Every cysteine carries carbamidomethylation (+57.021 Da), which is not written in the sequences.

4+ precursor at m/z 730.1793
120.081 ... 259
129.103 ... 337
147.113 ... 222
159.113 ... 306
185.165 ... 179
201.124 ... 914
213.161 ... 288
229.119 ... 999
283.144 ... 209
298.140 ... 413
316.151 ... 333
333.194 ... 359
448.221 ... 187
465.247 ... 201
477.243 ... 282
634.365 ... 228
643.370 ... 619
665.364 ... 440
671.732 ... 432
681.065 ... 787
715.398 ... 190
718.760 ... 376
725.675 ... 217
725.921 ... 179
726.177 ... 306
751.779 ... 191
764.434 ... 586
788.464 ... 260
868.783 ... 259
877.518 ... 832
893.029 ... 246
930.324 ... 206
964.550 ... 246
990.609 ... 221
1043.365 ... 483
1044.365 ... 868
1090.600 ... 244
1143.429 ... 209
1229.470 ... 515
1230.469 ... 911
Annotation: 147.11 -> y1 +K; 465.25 -> y4 +FGN; 665.36 -> y6 +SL; 764.43 -> y7 +V; 877.52 -> y8 +L; 990.61 -> y9 +I; 643.37 -> y12^2 +TGH; 893.03 -> y17^2; 964.55 -> b17^2; 681.07 -> b18^3 +I; 718.76 -> b19^3 +L; 751.78 -> b20^3 +V; 129.10 -> y1-H2O; 448.22 -> y4-NH3; 634.37 -> y12-H2O^2; 725.68 -> p-H2O^4; 725.92 -> p-NH3^4; 185.17 -> int(LV-CO); 201.12 -> int(VT); 213.16 -> int(LV); 120.08 -> immonium F; 726.18 -> p-NH3^4 13C
Putative IDs: {"WRYKVSVTLSGKKVTGHILVSLFGNK": "90%"}
Modified residues: none; Elemental formula: C136H221N37O34; Calculated monoisotopic mass: 2916.6702 Da; Precursor mass error: +6.1 ppm; Organism: Homo sapiens; Precursor neutral mass: 2916.688 Da; Stretches of unproven order: W1-L9, S10-V14, T15-H17, S21-L22, F23-N25

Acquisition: Species sampled: Homo sapiens. Peptides were produced with trypsin as the protease. Fragmentation type: HCD.